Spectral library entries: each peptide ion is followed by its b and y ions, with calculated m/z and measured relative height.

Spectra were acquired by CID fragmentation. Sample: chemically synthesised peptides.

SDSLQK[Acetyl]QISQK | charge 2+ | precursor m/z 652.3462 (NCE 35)
m/z 203.066 (2) <b2+>
m/z 275.171 (10) <y2+>
m/z 290.098 (5) <b3+>
m/z 362.203 (100) <y3+>
m/z 387.229 (2) <y6++>
m/z 403.182 (8) <b4+>
m/z 451.259 (6) <y7++>
m/z 475.287 (34) <y4+>
m/z 507.801 (11) <y8++>
m/z 531.241 (17) <b5+>
m/z 551.317 (48) <y9++>
m/z 603.346 (57) <y5+>
m/z 608.830 (3) <y10++>
m/z 701.346 (27) <b6+>
m/z 773.452 (65) <y6+>
m/z 829.405 (25) <b7+>
m/z 901.510 (53) <y7+>
m/z 942.489 (86) <b8+>
m/z 1014.594 (4) <y8+>
m/z 1029.521 (14) <b9+>
m/z 1157.580 (28) <b10+>

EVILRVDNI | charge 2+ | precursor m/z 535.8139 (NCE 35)
m/z 229.118 (45) <b2+>
m/z 246.145 (45) <y2+>
m/z 342.202 (18) <b3+>
m/z 361.172 (37) <y3+>
m/z 413.245 (10) <b7++>
m/z 421.758 (50) <y7++>
m/z 455.286 (15) <b4+>
m/z 460.240 (37) <y4+>
m/z 470.267 (29) <b8++>
m/z 471.293 (74) <y8++>
m/z 611.388 (21) <b5+>
m/z 616.341 (100) <y5+>
m/z 710.456 (18) <b6+>
m/z 729.425 (76) <y6+>
m/z 825.483 (26) <b7+>
m/z 842.509 (78) <y7+>
m/z 939.526 (15) <b8+>
m/z 941.578 (21) <y8+>

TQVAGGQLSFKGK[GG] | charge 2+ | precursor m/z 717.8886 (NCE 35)
m/z 230.114 (35) <b2+>
m/z 261.156 (12) <y1+>
m/z 318.177 (28) <y2+>
m/z 329.182 (30) <b3+>
m/z 397.232 (2) <y6++>
m/z 400.219 (13) <b4+>
m/z 446.272 (34) <y3+>
m/z 457.241 (6) <b5+>
m/z 461.261 (2) <y7++>
m/z 489.772 (2) <y8++>
m/z 514.262 (4) <b6+>
m/z 518.283 (6) <y9++>
m/z 553.801 (6) <y10++>
m/z 587.814 (1) <b12++>
m/z 593.341 (46) <y4+>
m/z 603.336 (60) <y11++>
m/z 642.321 (13) <b7+>
m/z 667.365 (6) <y12++>
m/z 680.373 (100) <y5+>
m/z 755.405 (26) <b8+>
m/z 793.457 (60) <y6+>
m/z 842.437 (10) <b9+>
m/z 921.515 (15) <y7+>
m/z 978.537 (34) <y8+>
m/z 989.505 (12) <b10+>
m/z 1035.558 (95) <y9+>
m/z 1106.595 (96) <y10+>
m/z 1117.600 (17) <b11+>
m/z 1174.621 (13) <b12+>
m/z 1205.664 (50) <y11+>

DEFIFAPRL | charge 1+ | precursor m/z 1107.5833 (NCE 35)
m/z 385.256 (2) <y3+>
m/z 392.145 (3) <b3+>
m/z 456.293 (2) <y4+>
m/z 505.229 (2) <b4+>
m/z 603.361 (2) <y5+>
m/z 652.298 (1) <b5+>
m/z 716.445 (2) <y6+>
m/z 723.335 (2) <b6+>
m/z 863.514 (50) <y7+>
m/z 976.489 (11) <b8+>
m/z 992.556 (100) <y8+>

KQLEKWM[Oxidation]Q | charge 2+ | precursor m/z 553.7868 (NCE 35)
m/z 257.161 (11) <b2+>
m/z 294.112 (22) <y2+>
m/z 370.245 (22) <b3+>
m/z 425.710 (8) <y6++>
m/z 480.191 (92) <y3+>
m/z 489.739 (57) <y7++>
m/z 499.287 (22) <b4+>
m/z 608.286 (24) <y4+>
m/z 627.382 (27) <b5+>
m/z 737.329 (35) <y5+>
m/z 813.462 (14) <b6+>
m/z 850.413 (100) <y6+>
m/z 960.497 (49) <b7+>
m/z 978.471 (76) <y7+>

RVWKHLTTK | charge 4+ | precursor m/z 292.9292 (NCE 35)
m/z 128.592 (53) <b2++>
m/z 147.113 (13) <y1+>
m/z 221.632 (20) <b3++>
m/z 231.650 (100) <y4++>
m/z 236.475 (80) <b5+++>
m/z 248.160 (40) <y2+>
m/z 256.177 (50) <b2+>
m/z 274.170 (10) <b6+++>
m/z 300.179 (7) <y5++>
m/z 305.180 (13) <y7+++>
m/z 307.852 (30) <b7+++>
m/z 338.203 (7) <y8+++>
m/z 341.535 (70) <b8+++>
m/z 349.208 (67) <y3+>
m/z 354.209 (57) <b5++>
m/z 364.227 (43) <y6++>
m/z 410.751 (20) <b6++>
m/z 442.256 (10) <b3+>
m/z 457.266 (13) <y7++>
m/z 461.275 (17) <b7++>
m/z 462.292 (17) <y4+>
m/z 570.351 (3) <b4+>